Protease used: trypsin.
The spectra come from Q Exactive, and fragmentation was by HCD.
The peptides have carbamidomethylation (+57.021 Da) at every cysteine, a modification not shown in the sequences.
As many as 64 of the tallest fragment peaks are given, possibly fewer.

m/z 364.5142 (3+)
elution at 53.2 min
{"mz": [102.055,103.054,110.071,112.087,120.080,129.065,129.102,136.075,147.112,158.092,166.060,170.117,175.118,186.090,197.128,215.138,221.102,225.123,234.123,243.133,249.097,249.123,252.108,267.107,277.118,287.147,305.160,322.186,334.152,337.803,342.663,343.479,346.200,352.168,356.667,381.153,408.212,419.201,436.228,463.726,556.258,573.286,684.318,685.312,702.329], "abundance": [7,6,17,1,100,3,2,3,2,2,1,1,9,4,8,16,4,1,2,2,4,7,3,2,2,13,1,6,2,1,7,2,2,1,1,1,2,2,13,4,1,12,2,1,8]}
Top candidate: FEIEHNFR 0.99
Modified residues: none
Formula: C50H70N14O14
Theoretical neutral mass: 1090.5196 Da
Backbone bonds with an ion: 6 of 7
Neutral mass: 1090.521 Da
Stretches of unproven order: F1-E2
Fragment annotation: 102.055 -> imm. E | 110.071 -> imm. H | 112.087 -> imm. R-NH3 | 120.080 -> imm. F | 158.092 -> y1-NH3 | 175.118 -> y1 | 215.138 -> EI-CO internal | 225.123 -> EI-H2O internal | 243.133 -> EI internal | 249.097 -> EH-H2O internal | 249.123 -> a2 | 252.108 -> HN internal | 267.107 -> EH internal | 277.118 -> b2 | 287.147 -> y4++ | 305.160 -> y2-NH3 | 322.186 -> y2 | 342.663 -> y5-H2O++ | 381.153 -> EHN internal | 408.212 -> y6++ | 419.201 -> y3-NH3 | 436.228 -> y3 | 463.726 -> y7-H2O++ | 556.258 -> y4-NH3 | 573.286 -> y4 | 684.318 -> y5-H2O | 702.329 -> y5